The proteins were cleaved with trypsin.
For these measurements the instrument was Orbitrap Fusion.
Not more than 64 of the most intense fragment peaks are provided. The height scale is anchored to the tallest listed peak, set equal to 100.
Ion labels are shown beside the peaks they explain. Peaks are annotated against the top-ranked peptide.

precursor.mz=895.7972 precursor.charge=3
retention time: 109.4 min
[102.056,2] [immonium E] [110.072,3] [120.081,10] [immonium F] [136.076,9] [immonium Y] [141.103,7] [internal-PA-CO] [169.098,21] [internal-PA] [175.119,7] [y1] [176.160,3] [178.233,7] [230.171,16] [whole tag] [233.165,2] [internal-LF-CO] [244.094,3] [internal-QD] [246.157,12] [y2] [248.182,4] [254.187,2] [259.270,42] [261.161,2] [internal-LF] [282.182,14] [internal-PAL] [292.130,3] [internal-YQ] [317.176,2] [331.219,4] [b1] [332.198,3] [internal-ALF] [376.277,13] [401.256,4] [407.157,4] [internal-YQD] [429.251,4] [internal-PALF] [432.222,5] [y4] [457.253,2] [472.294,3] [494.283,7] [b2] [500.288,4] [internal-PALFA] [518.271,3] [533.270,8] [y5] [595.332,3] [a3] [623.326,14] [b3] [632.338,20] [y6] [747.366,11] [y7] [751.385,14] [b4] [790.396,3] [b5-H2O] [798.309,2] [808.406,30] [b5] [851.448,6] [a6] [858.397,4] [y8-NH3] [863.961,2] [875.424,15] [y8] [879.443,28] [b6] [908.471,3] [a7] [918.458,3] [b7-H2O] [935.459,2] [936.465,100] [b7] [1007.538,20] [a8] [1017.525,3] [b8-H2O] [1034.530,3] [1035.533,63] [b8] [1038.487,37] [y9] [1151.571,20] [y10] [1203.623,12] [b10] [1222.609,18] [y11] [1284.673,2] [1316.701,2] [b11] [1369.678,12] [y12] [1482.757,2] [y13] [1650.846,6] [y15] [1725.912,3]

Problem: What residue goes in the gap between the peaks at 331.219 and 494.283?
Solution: The match is tyrosine (Y): gap 163.064, residue mass 163.063.

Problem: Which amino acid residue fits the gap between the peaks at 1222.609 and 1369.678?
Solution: Peak-to-peak difference 147.069; matches phenylalanine (F), residue mass 147.068.

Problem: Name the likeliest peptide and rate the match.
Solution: [TMT6plex]-TYEQGAGVPALFAIYQDVTGEAR
Probability: 0.99

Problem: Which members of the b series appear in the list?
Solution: b1, b2, b3, b4, b5, b6, b7, b8, b10 and b11.

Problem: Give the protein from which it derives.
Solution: Ketol-acid reductoisomerase (NADP(+)) (ilvC, P37253), residues 139 to 161.

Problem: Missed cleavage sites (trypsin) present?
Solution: Missed sites: 0.